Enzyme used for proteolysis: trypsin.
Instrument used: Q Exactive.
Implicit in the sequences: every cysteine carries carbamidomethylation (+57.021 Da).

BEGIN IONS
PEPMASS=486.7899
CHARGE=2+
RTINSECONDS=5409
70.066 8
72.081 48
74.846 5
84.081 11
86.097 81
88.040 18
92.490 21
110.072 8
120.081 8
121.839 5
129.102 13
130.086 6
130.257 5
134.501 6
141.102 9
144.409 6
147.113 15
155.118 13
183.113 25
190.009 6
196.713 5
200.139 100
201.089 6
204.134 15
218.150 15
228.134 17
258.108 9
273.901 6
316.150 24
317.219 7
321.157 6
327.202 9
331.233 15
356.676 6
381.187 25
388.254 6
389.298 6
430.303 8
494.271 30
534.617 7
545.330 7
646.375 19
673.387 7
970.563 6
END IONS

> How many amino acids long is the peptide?
A total of 9 residues.

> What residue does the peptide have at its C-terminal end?
Lysine (K)

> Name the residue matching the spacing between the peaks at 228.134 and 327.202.
The spacing comes out at 99.068. That corresponds to valine (V), residue mass 99.068.

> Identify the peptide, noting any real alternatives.
NLVTDVLAK (confidence 99%)

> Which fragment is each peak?
a2 200.14
imm L/I 86.10
imm V 72.08
int(VTD) 316.15
y6 646.38
imm D 88.04
b2 228.13
y2 218.15
y3 331.23
y1 147.11
y1-H2O 129.10
imm K-NH3 84.08
b3 327.20
y4 430.30
y5 545.33
y1-NH3 130.09
Further peaks fit a co-eluting peptide: HGSVIM(ox)AAVGEAIGK [z=3] - y2 204.13, y3 317.22, b4 381.19, y4 388.25, b5 494.27, y7 673.39